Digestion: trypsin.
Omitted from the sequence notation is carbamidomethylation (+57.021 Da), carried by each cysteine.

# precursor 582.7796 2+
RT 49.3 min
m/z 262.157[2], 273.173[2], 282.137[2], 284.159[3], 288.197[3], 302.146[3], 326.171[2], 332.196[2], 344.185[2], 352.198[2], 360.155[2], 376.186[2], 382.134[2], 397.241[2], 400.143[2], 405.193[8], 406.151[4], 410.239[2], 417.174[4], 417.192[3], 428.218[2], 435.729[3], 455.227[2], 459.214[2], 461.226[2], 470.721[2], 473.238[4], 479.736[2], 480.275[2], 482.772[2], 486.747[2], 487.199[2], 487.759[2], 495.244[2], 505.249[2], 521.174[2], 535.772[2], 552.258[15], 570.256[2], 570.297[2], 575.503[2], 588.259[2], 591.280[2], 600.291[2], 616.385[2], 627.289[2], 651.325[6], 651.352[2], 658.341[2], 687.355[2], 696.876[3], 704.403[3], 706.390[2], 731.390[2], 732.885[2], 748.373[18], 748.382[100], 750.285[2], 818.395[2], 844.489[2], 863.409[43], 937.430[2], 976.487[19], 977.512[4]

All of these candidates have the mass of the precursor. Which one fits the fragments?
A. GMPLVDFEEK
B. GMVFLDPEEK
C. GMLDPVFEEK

Answer: C
How many b and y ions does each candidate match? 3 for A, 2 for B and 8 for C.

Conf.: very high
Peaks accounted for: y6+ 748.38 | y7+ 863.41 | y8+ 976.49 | y4+ 552.26 | y3+ 405.19 | y5+ 651.33 | b4+ 417.17 | b3+ 302.15 | y8-H2O++ 479.74 | y5++ 326.17 | int. MLD 360.16